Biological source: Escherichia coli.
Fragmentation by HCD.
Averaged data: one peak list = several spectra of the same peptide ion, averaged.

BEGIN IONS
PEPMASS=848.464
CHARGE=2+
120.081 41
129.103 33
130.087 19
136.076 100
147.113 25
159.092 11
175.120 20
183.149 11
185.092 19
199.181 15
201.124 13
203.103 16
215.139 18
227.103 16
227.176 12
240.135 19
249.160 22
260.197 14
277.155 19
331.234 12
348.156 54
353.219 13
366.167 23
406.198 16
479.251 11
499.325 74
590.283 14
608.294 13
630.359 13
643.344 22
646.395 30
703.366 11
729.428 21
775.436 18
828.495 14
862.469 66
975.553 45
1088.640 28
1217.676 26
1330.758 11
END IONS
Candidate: TTYLELLSEFPAALK
Confidence in the match: very strong
Modified residues: none | Calculated mass: 1694.9131 Da | Backbone bonds with an ion: 12 of 14
Peaks accounted for:
- y(1), 147.113
- y(2), 260.197
- y(3), 331.234
- y(5), 499.325
- y(6), 646.395
- y(7), 775.436
- y(8), 862.469
- y(9), 975.553
- y(10), 1088.640
- y(11), 1217.676
- y(12), 1330.758
- b(2), 203.103
- b(3), 366.167
- b(4), 479.251
- b(5), 608.294
- y(1)-H2O, 129.103
- y(1)-NH3, 130.087
- b(2)-H2O, 185.092
- b(3)-H2O, 348.156
- b(5)-H2O, 590.283
- b(6)-H2O, 703.366
- internal LL-CO, 199.181
- internal LS, 201.124
- internal LL, 227.176
- internal PAA, 240.135
- internal YL-CO, 249.160
- internal YL, 277.155
- internal PAAL, 353.219
- internal YLE, 406.198
- F immonium, 120.081
- Y immonium, 136.076